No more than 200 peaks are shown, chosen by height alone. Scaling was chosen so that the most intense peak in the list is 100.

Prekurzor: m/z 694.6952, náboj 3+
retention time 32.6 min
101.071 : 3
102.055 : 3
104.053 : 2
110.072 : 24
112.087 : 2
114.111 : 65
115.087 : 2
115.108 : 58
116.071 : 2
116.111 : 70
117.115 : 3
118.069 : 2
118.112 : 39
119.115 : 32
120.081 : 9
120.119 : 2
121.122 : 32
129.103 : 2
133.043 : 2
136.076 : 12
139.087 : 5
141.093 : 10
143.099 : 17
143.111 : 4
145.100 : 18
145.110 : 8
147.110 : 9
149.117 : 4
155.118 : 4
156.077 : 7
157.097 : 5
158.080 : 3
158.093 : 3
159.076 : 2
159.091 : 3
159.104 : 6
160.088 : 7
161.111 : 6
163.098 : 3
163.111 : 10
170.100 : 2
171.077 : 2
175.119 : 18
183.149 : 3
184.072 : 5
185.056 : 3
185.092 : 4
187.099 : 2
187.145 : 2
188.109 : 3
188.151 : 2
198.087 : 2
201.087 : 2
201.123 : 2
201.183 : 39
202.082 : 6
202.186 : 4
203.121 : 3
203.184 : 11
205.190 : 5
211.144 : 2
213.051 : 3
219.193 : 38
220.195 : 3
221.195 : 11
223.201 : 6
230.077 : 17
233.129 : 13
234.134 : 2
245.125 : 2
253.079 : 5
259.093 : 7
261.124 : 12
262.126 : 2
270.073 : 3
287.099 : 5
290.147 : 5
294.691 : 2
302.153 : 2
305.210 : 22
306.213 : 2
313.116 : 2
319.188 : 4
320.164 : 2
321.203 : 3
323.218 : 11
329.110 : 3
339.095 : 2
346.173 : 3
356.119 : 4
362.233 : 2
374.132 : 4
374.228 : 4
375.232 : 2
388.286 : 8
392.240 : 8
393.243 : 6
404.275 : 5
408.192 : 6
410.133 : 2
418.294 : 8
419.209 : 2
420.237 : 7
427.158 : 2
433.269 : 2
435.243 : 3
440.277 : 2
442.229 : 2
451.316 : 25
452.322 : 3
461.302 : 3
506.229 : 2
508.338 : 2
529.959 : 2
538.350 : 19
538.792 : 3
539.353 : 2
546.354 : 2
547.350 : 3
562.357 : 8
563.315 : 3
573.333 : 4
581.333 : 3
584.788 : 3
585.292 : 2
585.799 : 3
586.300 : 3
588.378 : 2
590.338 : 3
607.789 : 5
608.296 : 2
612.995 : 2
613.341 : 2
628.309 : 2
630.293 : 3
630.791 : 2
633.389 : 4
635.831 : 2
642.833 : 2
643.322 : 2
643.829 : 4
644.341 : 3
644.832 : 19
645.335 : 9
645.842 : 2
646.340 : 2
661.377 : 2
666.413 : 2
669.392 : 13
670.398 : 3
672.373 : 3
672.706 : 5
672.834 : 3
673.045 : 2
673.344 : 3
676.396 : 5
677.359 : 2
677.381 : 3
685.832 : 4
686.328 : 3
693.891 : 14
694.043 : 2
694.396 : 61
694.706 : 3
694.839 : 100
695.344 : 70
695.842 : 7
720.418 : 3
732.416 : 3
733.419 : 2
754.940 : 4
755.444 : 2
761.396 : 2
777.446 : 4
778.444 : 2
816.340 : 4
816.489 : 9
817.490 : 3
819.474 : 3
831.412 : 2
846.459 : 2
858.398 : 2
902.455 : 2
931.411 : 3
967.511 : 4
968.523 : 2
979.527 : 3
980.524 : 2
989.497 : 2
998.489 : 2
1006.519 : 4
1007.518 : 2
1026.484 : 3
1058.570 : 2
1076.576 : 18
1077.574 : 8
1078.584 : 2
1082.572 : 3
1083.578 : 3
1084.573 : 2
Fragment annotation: 102.06: immonium E | 104.05: immonium M | 114.11: reporter | 115.11: reporter | 116.11: reporter | 117.12: reporter | 118.11: reporter | 119.12: reporter | 120.12: reporter | 121.12: reporter | 136.08: immonium Y | 202.08: a2 | 213.05: b2-NH3 | 230.08: b2 | 270.07: b3-NH3 | 287.10: b3 | 305.21: whole tag | 306.21: whole tag isotope | 356.12: b4-H2O | 374.13: b4 | 408.19: int(PYF) | 427.16: b5-H2O | 451.32: y1 | 452.32: y1 isotope | 538.35: y2 | 538.79: y6++ | 539.35: y2 isotope | 633.39: int(AEK(itraq8)) | 669.39: y3 | 670.40: y3 isotope | 720.42: int(SAEK(itraq8)) | 754.94: y7++ | 755.44: y7++ isotope | 979.53: y5 | 980.52: y5 isotope | 1006.52: b7 | 1007.52: b7 isotope | 1058.57: y6-H2O | 1076.58: y6 | 1077.57: y6 isotope | 1078.58: y6 2nd isotope
Shortlist:
1. NDGSAEK(itraq8)PYFMSK(itraq8) (99%)
Modifications: an iTRAQ 8-plex tag on K7 and an iTRAQ 8-plex tag on K13; Error: -3.6 ppm; Share of listed intensity explained: 35%; Source protein: Choline transporter-like protein (C7M84_024381, A0A3R7PD71); Taxon: Penaeus vannamei; Order not fixed by the main ion series: N1-D2, A5-E6, Y9-F10

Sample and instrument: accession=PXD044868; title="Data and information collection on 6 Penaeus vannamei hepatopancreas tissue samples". Species: Penaeus vannamei. Conditions of this sample: material: hepatopancreas; treatment: white spot syndrome virus infection; time: 12 h post infection. The peptides result from digestion with trypsin. The instrument in this experiment was Q Exactive HF.